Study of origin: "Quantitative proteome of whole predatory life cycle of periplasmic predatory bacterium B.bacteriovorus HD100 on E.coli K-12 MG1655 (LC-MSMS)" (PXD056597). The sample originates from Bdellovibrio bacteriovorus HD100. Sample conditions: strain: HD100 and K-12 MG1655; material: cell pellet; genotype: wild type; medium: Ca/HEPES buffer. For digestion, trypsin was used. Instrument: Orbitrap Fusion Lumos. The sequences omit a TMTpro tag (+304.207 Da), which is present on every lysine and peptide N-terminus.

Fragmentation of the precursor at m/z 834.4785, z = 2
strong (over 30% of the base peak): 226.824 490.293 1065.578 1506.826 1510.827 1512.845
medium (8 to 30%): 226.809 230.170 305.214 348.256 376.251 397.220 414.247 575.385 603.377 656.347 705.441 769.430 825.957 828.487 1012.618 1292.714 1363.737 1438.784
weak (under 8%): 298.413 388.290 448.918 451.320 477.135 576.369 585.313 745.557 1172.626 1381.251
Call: ANLPQALAGNPAAR
How sure: near certain
Modified residues: only the fixed ones
Error: -0.9 ppm
Backbone bonds with an ion: 8 of 13
Taxon: Bdellovibrio bacteriovorus
Order not shown by the fragments: P4-Q5, G9-N10, P11-R14
Fragment annotation: 1065.578 y11 | 490.293 b2 | 603.377 b3 | 1292.714 y13 | 575.385 a3 | 376.251 b1 | 305.214 tag ion | 656.347 y7 | 348.256 a1 | 825.957 prec-NH3++ | 769.430 y8 | 414.247 y4 | 1012.618 b7 | 397.220 y4-NH3 | 828.487 b5 | 585.313 y6